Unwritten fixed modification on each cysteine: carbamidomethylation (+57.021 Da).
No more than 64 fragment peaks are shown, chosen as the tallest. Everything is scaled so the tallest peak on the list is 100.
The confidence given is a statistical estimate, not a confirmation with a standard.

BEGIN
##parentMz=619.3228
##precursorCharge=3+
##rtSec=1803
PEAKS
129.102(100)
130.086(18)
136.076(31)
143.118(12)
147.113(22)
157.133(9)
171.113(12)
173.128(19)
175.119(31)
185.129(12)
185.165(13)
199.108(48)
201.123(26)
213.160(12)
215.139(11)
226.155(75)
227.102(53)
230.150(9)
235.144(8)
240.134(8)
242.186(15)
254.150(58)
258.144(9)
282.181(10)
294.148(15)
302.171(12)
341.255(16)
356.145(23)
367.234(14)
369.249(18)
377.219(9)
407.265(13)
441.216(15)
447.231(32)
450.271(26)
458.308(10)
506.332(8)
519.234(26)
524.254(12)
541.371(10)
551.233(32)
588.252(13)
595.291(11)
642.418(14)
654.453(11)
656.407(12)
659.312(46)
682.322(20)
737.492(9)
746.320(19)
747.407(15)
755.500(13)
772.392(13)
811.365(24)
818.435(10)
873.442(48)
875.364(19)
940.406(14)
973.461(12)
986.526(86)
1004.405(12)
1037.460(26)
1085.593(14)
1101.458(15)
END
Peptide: IKVLSITPEESAM[Oxidation]FM[Oxidation]K
Confidence: 99%
PTMs: oxidation on M13 and oxidation on M15
Theoretical neutral mass: 1854.9471 Da
Precursor mass error: -0.3 ppm
Backbone bonds with an ion: 12 of 15
Source protein: Immunogenic protein (VSAL_I1229, B6EJP9)
Neutral mass: 1854.947 Da
Annotation: 147.113 is y1 +K, 294.148 is y2 +M[Oxidation], 441.216 is y3 +F, 588.252 is y4 +M[Oxidation], 746.320 is y6 +SA, 875.364 is y7 +E, 1004.405 is y8 +E, 1101.458 is y9 +P, 551.233 is y9++, 242.186 is b2 +IK, 341.255 is b3 +V, 541.371 is b5 +LS, 654.453 is b6 +I, 755.500 is b7 +T, 129.102 is y1-H2O, 130.086 is y1-NH3, 230.150 is y2-CH4SO, 377.219 is y3-CH4SO, 524.254 is y4-CH4SO, 595.291 is y5-CH4SO, 682.322 is y6-CH4SO, 811.365 is y7-CH4SO, 940.406 is y8-CH4SO, 1037.460 is y9-CH4SO, 519.234 is y9-CH4SO++, 737.492 is b7-H2O, 369.249 is b7-H2O++

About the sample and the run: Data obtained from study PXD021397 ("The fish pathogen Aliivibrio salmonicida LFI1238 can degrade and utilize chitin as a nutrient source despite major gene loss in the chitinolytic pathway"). Sample origin: Aliivibrio salmonicida LFI1238. Proteolysis: trypsin. The peptide ions were fragmented by HCD; the mass spectrometer was Q Exactive.